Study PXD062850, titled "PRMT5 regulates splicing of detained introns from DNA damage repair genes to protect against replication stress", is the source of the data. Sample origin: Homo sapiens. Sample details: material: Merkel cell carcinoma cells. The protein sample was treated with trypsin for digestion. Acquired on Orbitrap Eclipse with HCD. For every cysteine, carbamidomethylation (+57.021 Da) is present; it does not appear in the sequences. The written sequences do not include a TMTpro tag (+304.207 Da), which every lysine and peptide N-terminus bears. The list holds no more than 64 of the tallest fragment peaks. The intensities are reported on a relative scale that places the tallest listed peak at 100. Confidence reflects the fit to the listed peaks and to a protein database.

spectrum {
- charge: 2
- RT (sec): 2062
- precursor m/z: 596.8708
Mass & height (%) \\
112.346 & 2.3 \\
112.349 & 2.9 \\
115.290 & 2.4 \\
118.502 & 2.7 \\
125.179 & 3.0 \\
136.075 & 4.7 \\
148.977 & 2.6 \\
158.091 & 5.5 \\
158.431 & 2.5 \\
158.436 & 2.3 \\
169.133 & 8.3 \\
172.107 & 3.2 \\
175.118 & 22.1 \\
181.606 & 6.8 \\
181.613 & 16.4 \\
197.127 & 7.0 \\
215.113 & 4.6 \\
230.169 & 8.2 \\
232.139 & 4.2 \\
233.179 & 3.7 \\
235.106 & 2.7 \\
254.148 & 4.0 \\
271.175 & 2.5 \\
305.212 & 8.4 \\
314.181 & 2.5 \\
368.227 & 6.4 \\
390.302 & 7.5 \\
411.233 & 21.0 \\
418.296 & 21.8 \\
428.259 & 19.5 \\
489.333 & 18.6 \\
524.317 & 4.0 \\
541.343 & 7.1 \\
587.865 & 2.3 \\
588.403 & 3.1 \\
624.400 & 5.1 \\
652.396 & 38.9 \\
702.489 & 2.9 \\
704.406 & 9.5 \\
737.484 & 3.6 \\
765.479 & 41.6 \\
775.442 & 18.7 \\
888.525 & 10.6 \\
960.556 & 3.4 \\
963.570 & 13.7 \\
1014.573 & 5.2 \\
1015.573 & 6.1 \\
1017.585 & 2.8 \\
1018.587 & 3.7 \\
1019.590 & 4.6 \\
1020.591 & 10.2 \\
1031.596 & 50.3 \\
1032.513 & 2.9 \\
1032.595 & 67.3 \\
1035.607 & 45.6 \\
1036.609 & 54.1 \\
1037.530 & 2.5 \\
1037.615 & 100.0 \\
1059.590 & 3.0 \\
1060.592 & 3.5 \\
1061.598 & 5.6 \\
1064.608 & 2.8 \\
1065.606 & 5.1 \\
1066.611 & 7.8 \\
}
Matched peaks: y1 +R at 175.118 | y2 +G at 232.139 | y4 +PV at 428.259 | y5 +L at 541.343 | y5²⁺ at 271.175 | y6 +Y at 704.406 | y7 +A at 775.442 | b1 +L at 418.296 | b2 +A at 489.333 | b3 +Y at 652.396 | b4 +L at 765.479 | y1-NH3 at 158.091 | y2-NH3 at 215.113 | y3-NH3 at 314.181 | y4-NH3 at 411.233 | y5-NH3 at 524.317 | a1 at 390.302 | a3 at 624.400 | a4 at 737.484 | precursor-H2O²⁺ at 587.865 | internal PVG at 254.148 | Imm-Y at 136.075 | tag ion at 305.212
Top candidate: LAYLPVGR
Confidence: 0.99
PTMs: only the fixed ones; Elemental formula: C50[13C]7H94N12[15N]2O13; Calculated monoisotopic mass: 1191.7300 Da; Share of listed intensity explained: 36%; Cleavages seen: 6 of 7; Species: Homo sapiens